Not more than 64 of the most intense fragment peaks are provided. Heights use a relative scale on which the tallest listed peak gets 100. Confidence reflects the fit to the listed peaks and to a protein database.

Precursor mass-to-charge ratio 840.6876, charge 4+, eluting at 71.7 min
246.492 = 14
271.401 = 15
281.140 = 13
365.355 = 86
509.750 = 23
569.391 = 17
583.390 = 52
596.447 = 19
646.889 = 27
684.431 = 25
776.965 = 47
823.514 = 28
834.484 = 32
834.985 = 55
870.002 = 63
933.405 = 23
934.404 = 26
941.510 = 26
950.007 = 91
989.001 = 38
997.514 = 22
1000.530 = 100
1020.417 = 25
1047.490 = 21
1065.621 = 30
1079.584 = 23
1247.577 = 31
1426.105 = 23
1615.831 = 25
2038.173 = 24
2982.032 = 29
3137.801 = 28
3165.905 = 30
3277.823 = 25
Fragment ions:
ion	m/z
y_18 2+	1000.530
y_17 2+	950.007
y_16 2+	870.002
y_15 2+ iso1	834.985
y_5	583.390
y_14 2+	776.965
y_15 2+	834.484
b_11	1247.577
y_10	1065.621
y_12 2+	646.889
y_17-NH3 2+	941.510
b_8 iso1	934.404
y_6	684.431
b_8	933.405
Top hit: GFFEVTHDISNLTC[+57.0215]ADFLRAPGVQTPVIVR
Match probability: 90%
Molecular formula: C151H235N41O44S
Calculated mass: 3358.7132 Da
Precursor neutral mass: 3358.721 Da
Stretches of unproven order: G1-D8, I9-N11, F17-L18, R19-A20, P21-Q24, P26-R30

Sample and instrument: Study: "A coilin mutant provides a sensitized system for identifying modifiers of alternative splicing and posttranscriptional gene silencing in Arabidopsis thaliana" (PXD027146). The origin of the sample is Arabidopsis thaliana. Enzymatic digestion was performed using trypsin. MS instrument: Q Exactive | fragmentation: HCD.